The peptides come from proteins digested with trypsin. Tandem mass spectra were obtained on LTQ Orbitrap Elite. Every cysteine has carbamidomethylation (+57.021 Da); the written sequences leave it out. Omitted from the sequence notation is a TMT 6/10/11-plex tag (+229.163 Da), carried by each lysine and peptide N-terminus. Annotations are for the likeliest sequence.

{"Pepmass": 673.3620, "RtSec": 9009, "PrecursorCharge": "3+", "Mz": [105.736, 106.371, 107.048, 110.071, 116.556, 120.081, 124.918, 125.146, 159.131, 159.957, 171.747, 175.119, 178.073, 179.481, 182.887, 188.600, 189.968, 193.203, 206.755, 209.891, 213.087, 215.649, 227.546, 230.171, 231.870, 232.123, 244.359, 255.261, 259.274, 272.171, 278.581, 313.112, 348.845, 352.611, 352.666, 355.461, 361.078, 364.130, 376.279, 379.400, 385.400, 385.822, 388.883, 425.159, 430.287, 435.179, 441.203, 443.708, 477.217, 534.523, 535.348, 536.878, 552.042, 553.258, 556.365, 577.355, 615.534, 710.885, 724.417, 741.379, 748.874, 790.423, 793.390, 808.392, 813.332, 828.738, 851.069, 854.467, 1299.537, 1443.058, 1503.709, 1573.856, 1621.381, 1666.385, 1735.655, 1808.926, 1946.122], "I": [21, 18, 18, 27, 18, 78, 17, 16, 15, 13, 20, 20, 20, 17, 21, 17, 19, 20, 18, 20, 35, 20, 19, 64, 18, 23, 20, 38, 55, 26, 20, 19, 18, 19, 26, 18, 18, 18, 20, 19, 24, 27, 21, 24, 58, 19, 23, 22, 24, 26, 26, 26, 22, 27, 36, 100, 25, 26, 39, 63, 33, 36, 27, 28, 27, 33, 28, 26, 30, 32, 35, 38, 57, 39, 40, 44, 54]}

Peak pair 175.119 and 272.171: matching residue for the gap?
Subtraction gives 97.052, which matches the residue mass of proline (P) (97.053).

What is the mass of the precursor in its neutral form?
Mass (neutral) 2017.064 Da, computed as (m/z − 1.00728) × 3.

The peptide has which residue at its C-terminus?
Arginine, written R.

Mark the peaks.
175.119: y1
272.171: y2
741.379: y6
854.467: y7
430.287: b2
577.355: b3
724.417: b4
110.071: H immonium
120.081: F immonium
230.171: intact tag

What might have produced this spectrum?
SIFFPDEVIFQGHPR
Match confidence: very high

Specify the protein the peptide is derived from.
Glutamate--cysteine ligase (MGAL_10B063269, A0A8B6HCM2), residues 171 to 185.

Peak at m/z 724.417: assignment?
The peak at m/z 724.417 is the ion b4, which here means the first 4 residues (SIFF), charge 1+.

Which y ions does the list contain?
y1, y2, y6 and y7.

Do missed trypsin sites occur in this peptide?
It has none.